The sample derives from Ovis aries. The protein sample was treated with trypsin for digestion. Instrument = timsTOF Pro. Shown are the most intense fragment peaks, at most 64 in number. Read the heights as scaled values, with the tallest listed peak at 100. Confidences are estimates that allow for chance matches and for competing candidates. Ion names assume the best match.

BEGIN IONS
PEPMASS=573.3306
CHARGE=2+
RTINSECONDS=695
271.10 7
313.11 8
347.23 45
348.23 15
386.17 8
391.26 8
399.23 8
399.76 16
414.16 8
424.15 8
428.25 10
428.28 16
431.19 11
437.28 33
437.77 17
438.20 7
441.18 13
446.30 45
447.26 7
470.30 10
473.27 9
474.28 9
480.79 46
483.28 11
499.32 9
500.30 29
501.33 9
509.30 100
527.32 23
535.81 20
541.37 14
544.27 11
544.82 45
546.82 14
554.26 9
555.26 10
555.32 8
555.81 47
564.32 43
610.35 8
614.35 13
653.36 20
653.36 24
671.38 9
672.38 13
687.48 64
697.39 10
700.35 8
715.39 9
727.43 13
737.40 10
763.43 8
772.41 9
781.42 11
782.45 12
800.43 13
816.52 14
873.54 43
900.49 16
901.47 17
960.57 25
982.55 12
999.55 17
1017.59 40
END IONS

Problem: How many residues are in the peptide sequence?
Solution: 12 residues long.

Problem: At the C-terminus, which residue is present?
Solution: Lysine (K)

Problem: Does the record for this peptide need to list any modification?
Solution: Nope.

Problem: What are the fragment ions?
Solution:
  347.23 y3
  446.30 y4
  687.48 y6
  816.52 y7
  873.54 y8
  437.28 y8 2+
  960.57 y9
  480.79 y9 2+
  1017.59 y10
  509.30 y10 2+
  544.82 y11 2+
  700.35 b8
  900.49 b10
  999.55 b11
  428.28 y4-H2O
  399.76 y7-H2O 2+
  500.30 y10-H2O 2+
  535.81 y11-H2O 2+
  441.18 b6-H2O
  554.26 b7-H2O
  781.42 b9-H2O
  564.32 prec-H2O 2+
  470.30 internal ELKV

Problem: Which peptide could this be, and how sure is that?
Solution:
1. GAGSGELKVTVK [99%]

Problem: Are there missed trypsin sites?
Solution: Total missed: 1 (after K8).